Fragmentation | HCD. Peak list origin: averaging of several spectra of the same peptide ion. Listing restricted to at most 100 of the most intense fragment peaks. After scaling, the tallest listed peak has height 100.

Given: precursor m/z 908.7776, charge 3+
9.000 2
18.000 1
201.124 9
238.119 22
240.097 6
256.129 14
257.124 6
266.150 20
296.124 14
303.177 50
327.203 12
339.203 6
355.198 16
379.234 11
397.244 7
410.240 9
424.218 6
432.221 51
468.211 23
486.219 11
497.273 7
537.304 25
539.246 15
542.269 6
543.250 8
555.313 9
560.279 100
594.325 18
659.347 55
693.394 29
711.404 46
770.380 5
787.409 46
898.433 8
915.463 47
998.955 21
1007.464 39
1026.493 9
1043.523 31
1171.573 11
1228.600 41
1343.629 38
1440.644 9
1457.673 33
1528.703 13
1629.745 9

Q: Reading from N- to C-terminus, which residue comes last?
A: That is arginine (R).

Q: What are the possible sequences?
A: ASPVSLGVPSEATANN(+0.98)GQQQQVQEQR
Estimated confidence: 0.98
Also possible: -

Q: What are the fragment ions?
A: y2 (303.177), y3 (432.221), y4 (560.279), y5 (659.347), y6 (787.409), y7 (915.463), y8 (1043.523), y9 (1171.573), y10 (1228.600), y11 (1343.629), y12 (1457.673), y13 (1528.703), y14 (1629.745), y18++ (1007.464), b3 (256.129), b4 (355.198), b6 (555.313), b8 (711.404), y4-H2O (542.269), y4-NH3 (543.250), y6-NH3 (770.380), y7-NH3 (898.433), y8-NH3 (1026.493), y12-NH3 (1440.644), y18-NH3++ (998.955), b3-H2O (238.119), b5-H2O (424.218), b6-H2O (537.304), b7-H2O (594.325), b8-H2O (693.394), a4 (327.203), int SL (201.124), int QQ (257.124), int PVSL (397.244), int PSEAT (486.219)

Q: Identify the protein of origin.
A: Anti-sigma-E factor RseA (rseA, P0AFX7), residues 145 to 170.

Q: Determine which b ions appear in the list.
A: b3, b4, b6 and b8.

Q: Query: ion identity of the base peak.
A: m/z 560.279: y4, the last 4 residues (QEQR), charge 1+.

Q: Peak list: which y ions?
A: y2, y3, y4, y5, y6, y7, y8, y9, y10, y11, y12, y13, y14 and y18.